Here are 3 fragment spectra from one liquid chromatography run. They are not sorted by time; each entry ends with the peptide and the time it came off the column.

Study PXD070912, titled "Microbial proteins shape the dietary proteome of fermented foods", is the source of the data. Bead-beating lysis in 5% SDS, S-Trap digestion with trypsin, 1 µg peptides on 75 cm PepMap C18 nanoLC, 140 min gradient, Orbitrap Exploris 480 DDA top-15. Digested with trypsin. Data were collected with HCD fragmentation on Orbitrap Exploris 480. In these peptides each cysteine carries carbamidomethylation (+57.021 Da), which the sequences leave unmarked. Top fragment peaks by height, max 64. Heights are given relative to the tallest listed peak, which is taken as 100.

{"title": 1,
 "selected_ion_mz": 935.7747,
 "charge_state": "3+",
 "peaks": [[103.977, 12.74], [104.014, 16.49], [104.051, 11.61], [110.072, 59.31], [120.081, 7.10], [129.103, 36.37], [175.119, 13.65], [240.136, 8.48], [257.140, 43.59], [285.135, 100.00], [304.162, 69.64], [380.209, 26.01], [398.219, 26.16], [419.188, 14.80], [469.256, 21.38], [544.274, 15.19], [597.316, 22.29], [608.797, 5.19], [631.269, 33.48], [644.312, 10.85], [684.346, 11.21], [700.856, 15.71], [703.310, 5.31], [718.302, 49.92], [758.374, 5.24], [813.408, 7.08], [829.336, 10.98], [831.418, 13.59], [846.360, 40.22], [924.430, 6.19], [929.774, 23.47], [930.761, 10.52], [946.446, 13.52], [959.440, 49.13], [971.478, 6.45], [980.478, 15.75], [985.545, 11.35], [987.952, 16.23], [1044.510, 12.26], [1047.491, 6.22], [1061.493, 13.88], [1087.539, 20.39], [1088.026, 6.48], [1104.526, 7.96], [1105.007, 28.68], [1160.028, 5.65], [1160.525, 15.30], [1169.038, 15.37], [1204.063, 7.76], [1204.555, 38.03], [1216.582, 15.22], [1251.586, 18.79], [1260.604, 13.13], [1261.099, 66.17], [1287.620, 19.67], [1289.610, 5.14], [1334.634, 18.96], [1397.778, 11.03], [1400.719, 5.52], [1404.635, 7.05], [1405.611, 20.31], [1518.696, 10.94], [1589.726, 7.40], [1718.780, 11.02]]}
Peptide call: HFLAQSFN(deam)TNEDIAEKLQSPDDER
Confidence: very high, 98%
Other contenders: none
Fragment matches:
- imm H, 110.072
- imm F, 120.081
- y1, 175.119
- a2, 257.140
- b2, 285.135
- y2, 304.162
- b3-H2O, 380.209
- b3, 398.219
- y3, 419.188
- b4, 469.256
- y9²⁺, 544.274
- b5, 597.316
- y10²⁺, 608.797
- y5, 631.269
- y11²⁺, 644.312
- b6, 684.346
- y12²⁺, 700.856
- b12²⁺, 703.310
- y6, 718.302
- y13²⁺, 758.374
- b7-H2O, 813.408
- y7-NH3, 829.336
- b7, 831.418
- y7, 846.360
- precursor-H2O³⁺, 929.774
- b8, 946.446
- y8, 959.440
- b17-H2O²⁺, 971.478
- b17²⁺, 980.478
- y17²⁺, 987.952
- b18²⁺, 1044.510
- b9, 1047.491
- y18²⁺, 1061.493
- y9, 1087.539
- b19²⁺, 1088.026
- y19²⁺, 1105.007
- y20-H2O²⁺, 1160.028
- y20-NH3²⁺, 1160.525
- y20²⁺, 1169.038
- y21²⁺, 1204.555
- y10, 1216.582
- b22²⁺, 1251.586
- y22²⁺, 1261.099
- y11, 1287.620
- y23²⁺, 1334.634
- y12, 1400.719
- b12, 1405.611
- b13, 1518.696
- b14, 1589.726
- b15, 1718.780
Retention time: 72.8 min

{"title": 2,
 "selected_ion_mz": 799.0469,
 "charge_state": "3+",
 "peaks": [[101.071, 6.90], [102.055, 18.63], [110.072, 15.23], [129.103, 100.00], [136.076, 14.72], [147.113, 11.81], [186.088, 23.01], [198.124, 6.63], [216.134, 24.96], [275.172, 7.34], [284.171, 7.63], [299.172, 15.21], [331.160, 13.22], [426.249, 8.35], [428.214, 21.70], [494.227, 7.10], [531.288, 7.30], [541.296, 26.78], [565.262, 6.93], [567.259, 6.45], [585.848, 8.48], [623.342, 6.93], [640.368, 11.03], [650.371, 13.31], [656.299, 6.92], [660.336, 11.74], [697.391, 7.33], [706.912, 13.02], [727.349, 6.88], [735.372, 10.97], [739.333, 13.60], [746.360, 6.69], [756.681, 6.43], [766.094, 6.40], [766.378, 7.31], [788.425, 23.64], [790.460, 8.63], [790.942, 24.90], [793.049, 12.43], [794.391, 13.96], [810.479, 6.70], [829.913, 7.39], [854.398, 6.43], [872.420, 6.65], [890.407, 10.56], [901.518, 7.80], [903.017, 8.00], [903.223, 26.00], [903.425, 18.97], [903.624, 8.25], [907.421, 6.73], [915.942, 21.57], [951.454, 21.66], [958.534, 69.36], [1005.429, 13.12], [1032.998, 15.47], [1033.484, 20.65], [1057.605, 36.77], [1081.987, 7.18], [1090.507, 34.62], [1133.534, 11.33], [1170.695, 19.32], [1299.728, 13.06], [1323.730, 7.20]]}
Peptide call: SKDYAGDAVQNIKDYAN(deam)DAAHK
Confidence: high, 95%
Other contenders: none
Fragment matches:
- imm Q, 101.071
- imm H, 110.072
- y1-H2O, 129.103
- imm Y, 136.076
- y1, 147.113
- b2-H2O, 198.124
- b2, 216.134
- y2, 284.171
- internal AVQ, 299.172
- b3, 331.160
- y4, 426.249
- b4, 494.227
- b5, 565.262
- y10²⁺, 567.259
- y6, 656.299
- y7, 727.349
- precursor-H2O³⁺, 793.049
- y14²⁺, 794.391
- y15²⁺, 829.913
- y8, 890.407
- b9, 907.421
- y17²⁺, 915.942
- y18²⁺, 951.454
- y9, 1005.429
- y19²⁺, 1032.998
- y20-NH3²⁺, 1081.987
- y20²⁺, 1090.507
- y10, 1133.534
Retention time: 50.4 min

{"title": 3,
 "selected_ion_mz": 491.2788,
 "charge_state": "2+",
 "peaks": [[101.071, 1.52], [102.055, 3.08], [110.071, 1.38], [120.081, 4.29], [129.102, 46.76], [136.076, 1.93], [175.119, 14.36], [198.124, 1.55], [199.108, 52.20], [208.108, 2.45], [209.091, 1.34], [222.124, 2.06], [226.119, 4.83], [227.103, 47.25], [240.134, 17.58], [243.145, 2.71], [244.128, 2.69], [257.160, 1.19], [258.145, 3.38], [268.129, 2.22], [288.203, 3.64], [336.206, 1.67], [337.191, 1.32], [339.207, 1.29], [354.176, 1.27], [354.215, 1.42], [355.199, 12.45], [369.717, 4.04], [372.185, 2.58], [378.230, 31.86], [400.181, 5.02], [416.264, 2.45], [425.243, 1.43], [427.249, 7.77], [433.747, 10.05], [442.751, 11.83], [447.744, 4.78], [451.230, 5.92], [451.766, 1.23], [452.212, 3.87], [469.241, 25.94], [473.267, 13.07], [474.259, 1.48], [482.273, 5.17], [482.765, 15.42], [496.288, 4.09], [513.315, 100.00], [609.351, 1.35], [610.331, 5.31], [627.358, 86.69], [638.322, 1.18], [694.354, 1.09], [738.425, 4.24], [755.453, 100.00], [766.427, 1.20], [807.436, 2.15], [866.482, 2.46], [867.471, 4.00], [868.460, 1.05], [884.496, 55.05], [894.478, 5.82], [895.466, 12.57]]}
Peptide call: PEKNPQLR
Confidence: very high, 99%
Other contenders: none
Fragment matches:
- imm Q, 101.071
- imm E, 102.055
- y1, 175.119
- a2, 199.108
- b2-H2O, 209.091
- b4-H2O²⁺, 226.119
- b2, 227.103
- internal EK-H2O, 240.134
- internal KN, 243.145
- y4²⁺, 257.160
- internal EK, 258.145
- y2, 288.203
- b3-H2O, 337.191
- internal EKN-H2O, 354.176
- b3, 355.199
- y6-NH3²⁺, 369.717
- internal EKN, 372.185
- y6²⁺, 378.230
- y3, 416.264
- y7-H2O²⁺, 433.747
- y7²⁺, 442.751
- b4-H2O, 451.230
- b4-NH3, 452.212
- b4, 469.241
- precursor-H2O²⁺, 482.273
- precursor-NH3²⁺, 482.765
- y4-NH3, 496.288
- y4, 513.315
- y5-NH3, 610.331
- y5, 627.358
- b6, 694.354
- y6-NH3, 738.425
- y6, 755.453
- b7, 807.436
- y7-H2O, 866.482
- y7-NH3, 867.471
- y7, 884.496
Retention time: 39.4 min